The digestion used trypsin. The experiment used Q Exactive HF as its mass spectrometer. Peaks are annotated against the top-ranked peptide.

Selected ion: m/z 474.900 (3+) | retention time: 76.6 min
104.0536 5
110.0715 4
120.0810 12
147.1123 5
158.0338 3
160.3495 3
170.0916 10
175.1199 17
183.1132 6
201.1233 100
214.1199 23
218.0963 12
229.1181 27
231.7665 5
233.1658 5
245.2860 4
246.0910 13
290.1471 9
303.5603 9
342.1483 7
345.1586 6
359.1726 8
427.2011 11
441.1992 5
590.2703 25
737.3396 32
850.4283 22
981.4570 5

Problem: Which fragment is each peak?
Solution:
m/z 104.0536: immonium M
m/z 110.0715: immonium H
m/z 120.0810: immonium F
m/z 175.1199: y1
m/z 201.1233: a2
m/z 214.1199: VN internal
m/z 218.0963: NM-CO internal
m/z 229.1181: b2
m/z 246.0910: NM internal
m/z 290.1471: y2
m/z 345.1586: VNM internal
m/z 427.2011: y3
m/z 590.2703: y4
m/z 737.3396: y5
m/z 850.4283: y6
m/z 981.4570: y7

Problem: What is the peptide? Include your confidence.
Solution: DLVNMLFYHDR [0.99]

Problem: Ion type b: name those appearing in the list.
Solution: b2.

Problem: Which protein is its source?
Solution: Glycogen phosphorylase, liver form (PYGL, Q0VCM4), residues 761 to 771.

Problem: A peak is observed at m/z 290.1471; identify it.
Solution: The ion y2 accounts for m/z 290.1471: the last 2 residues (DR), charge 1+.

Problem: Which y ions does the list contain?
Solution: y1, y2, y3, y4, y5, y6 and y7.